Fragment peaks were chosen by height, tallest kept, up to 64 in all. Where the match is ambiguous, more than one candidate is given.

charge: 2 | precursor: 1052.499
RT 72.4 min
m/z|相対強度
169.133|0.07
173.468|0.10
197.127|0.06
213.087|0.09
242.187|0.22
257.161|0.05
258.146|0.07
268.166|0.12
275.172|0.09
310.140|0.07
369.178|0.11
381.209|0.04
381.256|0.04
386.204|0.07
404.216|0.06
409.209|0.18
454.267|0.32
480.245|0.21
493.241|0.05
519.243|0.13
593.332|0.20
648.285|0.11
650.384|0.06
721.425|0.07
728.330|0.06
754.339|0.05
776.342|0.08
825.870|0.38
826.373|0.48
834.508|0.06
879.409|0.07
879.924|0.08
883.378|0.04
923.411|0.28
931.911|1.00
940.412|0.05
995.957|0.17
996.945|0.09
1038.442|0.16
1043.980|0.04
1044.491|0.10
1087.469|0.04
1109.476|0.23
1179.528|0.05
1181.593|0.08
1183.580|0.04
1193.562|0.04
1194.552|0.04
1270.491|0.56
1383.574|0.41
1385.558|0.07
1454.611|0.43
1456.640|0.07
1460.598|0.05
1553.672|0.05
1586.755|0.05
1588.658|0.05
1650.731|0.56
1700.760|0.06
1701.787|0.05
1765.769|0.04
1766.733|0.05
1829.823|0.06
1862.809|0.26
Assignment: LKPDPVALC(cm)ADFQEDEQK [confident]
Mods: carboxymethylation on C9 | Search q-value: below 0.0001 | Observed mass: 2102.983 Da | Order not fixed by the main ion series: Q17-K18
Ion assignments: {"931.911": "y16++", "1650.731": "y14", "1270.491": "y10", "826.373": "y14++ isotope", "1454.611": "y12", "1383.574": "y11", "825.870": "y14++", "454.267": "b4", "923.411": "y7", "1862.809": "y16", "1109.476": "y9", "242.187": "b2", "480.245": "PDPVA internal", "593.332": "PDPVAL internal", "409.209": "PDPV internal", "995.957": "y17++", "1038.442": "y8", "519.243": "y4", "268.166": "PVA internal", "648.285": "y5", "275.172": "y2", "213.087": "PD internal", "1181.593": "b11", "776.342": "y6", "721.425": "b7", "386.204": "y3-H2O", "169.133": "PV-CO internal", "258.146": "y2-NH3", "310.140": "PDP internal", "1829.823": "b16", "404.216": "y3", "650.384": "b6", "834.508": "b8", "197.127": "PV internal", "1553.672": "y13", "257.161": "y2-H2O", "1765.769": "y15", "1043.980": "parent-NH3++", "883.378": "y15++"}

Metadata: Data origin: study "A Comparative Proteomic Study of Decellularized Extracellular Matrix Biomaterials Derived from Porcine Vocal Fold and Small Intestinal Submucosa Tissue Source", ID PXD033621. The sample originates from Sus scrofa. The sample: material: vocal fold; treatment: native (not decellularized). Proteins were proteolysed with trypsin. Data acquired on Orbitrap Fusion.